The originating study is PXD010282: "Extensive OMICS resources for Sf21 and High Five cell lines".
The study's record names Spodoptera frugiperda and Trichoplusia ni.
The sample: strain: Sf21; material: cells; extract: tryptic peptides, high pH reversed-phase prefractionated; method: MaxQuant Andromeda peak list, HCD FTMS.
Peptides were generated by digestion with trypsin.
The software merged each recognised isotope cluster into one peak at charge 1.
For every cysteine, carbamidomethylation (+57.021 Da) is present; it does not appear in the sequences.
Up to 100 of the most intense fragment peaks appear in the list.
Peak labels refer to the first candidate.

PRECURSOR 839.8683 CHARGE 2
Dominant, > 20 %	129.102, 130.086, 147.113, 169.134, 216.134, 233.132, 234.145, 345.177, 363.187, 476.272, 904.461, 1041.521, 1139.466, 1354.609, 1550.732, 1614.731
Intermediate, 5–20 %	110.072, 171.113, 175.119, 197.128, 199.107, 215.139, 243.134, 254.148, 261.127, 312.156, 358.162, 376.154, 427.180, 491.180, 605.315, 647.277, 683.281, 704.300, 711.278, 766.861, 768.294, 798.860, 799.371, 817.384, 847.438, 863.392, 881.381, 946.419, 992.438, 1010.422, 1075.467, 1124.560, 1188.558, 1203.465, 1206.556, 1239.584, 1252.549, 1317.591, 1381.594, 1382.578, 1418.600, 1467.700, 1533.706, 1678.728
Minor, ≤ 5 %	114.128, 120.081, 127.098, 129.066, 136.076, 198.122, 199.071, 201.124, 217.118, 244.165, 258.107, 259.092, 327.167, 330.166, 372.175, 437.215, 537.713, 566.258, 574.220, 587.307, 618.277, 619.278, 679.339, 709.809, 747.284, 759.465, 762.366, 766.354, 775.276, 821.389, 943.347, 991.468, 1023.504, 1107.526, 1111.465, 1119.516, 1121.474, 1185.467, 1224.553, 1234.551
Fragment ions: y1 +K = 147.113 | y2 +S = 234.145 | y3 +E = 363.187 | y4 +L = 476.272 | y5 +E = 605.315 | y7 +LE = 847.438 | y8 +G = 904.461 | y9 +H = 1041.521 | y10 +M(+15.99) = 1188.558 | y12 +DD = 1418.600 | y12++ = 709.809 | y13++ +L = 766.354 | b2 +M(+15.99)L = 261.127 | b3 +D = 376.154 | b4 +D = 491.180 | b6 +M(+15.99)H = 775.276 | b9++ +GLE = 537.713 | b10 +E = 1203.465 | y1-H2O = 129.102 | y1-NH3 = 130.086 | y2-H2O = 216.134 | y2-NH3 = 217.118 | y3-H2O = 345.177 | y5-H2O = 587.307 | y9-H2O = 1023.504 | y10-CH4SO = 1124.560 | y11-CH4SO = 1239.584 | y12-CH4SO = 1354.609 | y13-CH4SO = 1467.700 | b2-CH4SO = 197.128 | b3-CH4SO = 312.156 | b4-CH4SO = 427.180 | b5-CH4SO = 574.220 | b6-CH4SO = 711.278 | b7-CH4SO = 768.294 | b8-CH4SO = 881.381 | b9-CH4SO = 1010.422 | b10-CH4SO = 1139.466 | b11-CH4SO = 1252.549 | b12-CH4SO = 1381.594 | a2 = 233.132 | a6 = 747.284 | parent = 1678.728 | int GL = 171.113 | int LE-CO = 215.139 | int LE = 243.134 | int EE = 259.092 | int LES = 330.166 | int LEE = 372.175 | int HGLE = 437.215 | Imm-H = 110.072
Proposed sequence: M(+15.99)LDDM(+15.99)HGLEELESK, probability 0.99
Modifications: oxidation on M1 and oxidation on M5 | Formula: C68H111N17O28S2 | Theoretical neutral mass: 1677.7226 Da | Precursor error: -0.3 ppm | Neutral mass: 1677.722 Da